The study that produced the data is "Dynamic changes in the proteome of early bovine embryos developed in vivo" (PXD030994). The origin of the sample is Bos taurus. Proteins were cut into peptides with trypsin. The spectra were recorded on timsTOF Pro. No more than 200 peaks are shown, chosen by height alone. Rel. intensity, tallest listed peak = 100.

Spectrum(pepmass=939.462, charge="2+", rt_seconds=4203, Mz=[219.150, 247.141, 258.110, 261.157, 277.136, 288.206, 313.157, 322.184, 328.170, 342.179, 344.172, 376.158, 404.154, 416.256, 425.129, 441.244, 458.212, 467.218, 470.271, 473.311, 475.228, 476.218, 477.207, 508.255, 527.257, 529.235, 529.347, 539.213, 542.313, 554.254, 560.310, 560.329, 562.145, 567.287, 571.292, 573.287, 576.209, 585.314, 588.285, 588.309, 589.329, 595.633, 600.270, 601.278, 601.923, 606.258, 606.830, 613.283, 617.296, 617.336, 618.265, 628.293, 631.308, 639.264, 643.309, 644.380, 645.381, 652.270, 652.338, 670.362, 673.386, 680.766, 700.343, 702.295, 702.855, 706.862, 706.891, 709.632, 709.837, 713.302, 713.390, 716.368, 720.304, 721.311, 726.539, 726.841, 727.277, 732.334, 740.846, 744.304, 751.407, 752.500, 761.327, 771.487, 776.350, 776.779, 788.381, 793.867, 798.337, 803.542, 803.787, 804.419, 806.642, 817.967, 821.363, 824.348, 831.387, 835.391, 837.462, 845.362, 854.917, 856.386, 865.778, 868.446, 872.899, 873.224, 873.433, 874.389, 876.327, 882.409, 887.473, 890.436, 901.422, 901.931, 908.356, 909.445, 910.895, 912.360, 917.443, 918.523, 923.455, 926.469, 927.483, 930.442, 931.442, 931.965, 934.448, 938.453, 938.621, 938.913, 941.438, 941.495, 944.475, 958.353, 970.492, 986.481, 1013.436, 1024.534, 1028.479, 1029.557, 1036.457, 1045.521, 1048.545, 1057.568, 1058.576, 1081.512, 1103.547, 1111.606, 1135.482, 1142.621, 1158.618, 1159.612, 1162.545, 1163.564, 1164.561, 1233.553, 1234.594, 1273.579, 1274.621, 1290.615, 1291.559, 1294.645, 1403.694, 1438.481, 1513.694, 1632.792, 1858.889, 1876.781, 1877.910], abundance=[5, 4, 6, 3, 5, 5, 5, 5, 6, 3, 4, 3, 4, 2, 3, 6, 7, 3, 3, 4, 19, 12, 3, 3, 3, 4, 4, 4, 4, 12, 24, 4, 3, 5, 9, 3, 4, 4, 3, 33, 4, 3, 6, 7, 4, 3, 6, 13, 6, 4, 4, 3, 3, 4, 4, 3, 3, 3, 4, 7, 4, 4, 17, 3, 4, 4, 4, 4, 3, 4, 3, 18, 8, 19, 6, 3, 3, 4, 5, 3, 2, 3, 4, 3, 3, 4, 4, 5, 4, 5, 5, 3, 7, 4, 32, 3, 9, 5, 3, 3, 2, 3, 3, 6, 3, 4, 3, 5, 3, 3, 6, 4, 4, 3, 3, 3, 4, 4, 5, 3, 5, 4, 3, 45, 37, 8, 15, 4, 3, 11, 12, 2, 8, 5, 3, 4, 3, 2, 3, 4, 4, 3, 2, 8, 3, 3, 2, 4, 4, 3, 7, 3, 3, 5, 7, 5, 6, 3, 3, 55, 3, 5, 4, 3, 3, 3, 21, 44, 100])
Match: VFNNIGADLLTGGESENK (almost certain)
Modifications: none
Elemental formula: C80H128N22O30
Calculated mass: 1876.9167 Da
Matched intensity: 37%
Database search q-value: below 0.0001
Organism: Bos taurus
Precursor neutral mass: 1876.909 Da
Order taken from the database: V1-F2, E14-E16, N17-K18
Peak assignments:
- 219.150: a2+
- 247.141: b2+
- 261.157: y2+
- 376.158: int. FNN
- 458.212: b4-NH3+
- 475.228: b4+
- 571.292: b5-NH3+
- 588.309: b5+
- 606.258: y5+
- 617.296: y12++
- 628.293: b6-NH3+
- 702.295: y7-H2O+
- 716.368: b7+
- 720.304: y7+
- 821.363: y8+
- 831.387: b8+
- 926.469: b9-H2O+
- 930.442: parent-H2O++
- 934.448: y9+
- 944.475: b9+
- 1057.568: b10+
- 1058.576: b10+ M+1
- 1158.618: b11+
- 1159.612: b11+ M+1
- 1162.545: y11+
- 1273.579: y13-NH3+
- 1290.615: y13+
- 1403.694: y14+
- 1877.910: parent+